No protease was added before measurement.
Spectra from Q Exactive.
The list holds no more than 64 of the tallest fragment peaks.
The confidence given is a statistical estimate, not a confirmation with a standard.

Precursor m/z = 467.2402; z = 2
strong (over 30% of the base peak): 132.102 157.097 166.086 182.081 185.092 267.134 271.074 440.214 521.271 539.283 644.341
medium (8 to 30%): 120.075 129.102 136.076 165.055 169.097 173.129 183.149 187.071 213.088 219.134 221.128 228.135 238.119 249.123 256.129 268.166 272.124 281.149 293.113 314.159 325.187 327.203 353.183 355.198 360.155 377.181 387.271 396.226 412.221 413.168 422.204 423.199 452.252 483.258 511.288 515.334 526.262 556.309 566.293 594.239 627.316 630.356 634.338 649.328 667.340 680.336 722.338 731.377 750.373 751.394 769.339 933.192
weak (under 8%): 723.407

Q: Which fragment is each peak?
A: 166.086 [y1]; 267.134 [y2]; 185.092 [b2]; 272.124 [b3]; 440.214 [b5]; 539.283 [b6]; 667.340 [b7]; 249.123 [y2-H2O]; 377.181 [y3-H2O]; 644.341 [y6-H2O]; 731.377 [y7-H2O]; 422.204 [b5-H2O]; 521.271 [b6-H2O]; 649.328 [b7-H2O]; 750.373 [b8-H2O]; 157.097 [a2]; 412.221 [a5]; 511.288 [a6]; 169.097 [internal PA]; 228.135 [internal VQ]; 238.119 [internal SPA-H2O]; 256.129 [internal SPA]; 268.166 [internal PAV]; 353.183 [internal PSPA]; 355.198 [internal SPAV]; 396.226 [internal PAVQ]; 452.252 [internal PSPAV]

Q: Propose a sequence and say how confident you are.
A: SPSPAVQTF (99%)

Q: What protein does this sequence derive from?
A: Zinc finger and BTB domain-containing protein 40 (ZBTB40, Q9NUA8), residues 214 to 222.